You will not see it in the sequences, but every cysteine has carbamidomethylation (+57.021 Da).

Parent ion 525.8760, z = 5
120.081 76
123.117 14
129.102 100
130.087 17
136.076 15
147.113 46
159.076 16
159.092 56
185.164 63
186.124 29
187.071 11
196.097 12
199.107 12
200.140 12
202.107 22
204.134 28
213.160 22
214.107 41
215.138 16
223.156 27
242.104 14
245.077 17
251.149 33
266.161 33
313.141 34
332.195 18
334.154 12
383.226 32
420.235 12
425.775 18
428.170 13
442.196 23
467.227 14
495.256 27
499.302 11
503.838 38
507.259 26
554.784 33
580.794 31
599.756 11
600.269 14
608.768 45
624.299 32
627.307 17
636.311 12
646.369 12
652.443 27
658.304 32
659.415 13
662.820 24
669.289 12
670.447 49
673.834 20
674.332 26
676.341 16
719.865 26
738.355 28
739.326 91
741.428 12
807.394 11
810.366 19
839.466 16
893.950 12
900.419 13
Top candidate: no peptide assigned

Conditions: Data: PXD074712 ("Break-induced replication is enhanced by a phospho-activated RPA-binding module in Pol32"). The study's record names Escherichia coli and Saccharomyces cerevisiae. Sample conditions: material: recombinant Trx-Pol32 RBM (aa 248-264) fusion protein expressed in E. coli; treatment: in vitro kinase reaction with TAP-tagged Cdc7. The proteins were cleaved with trypsin. Data were collected with HCD fragmentation on Orbitrap Exploris 480.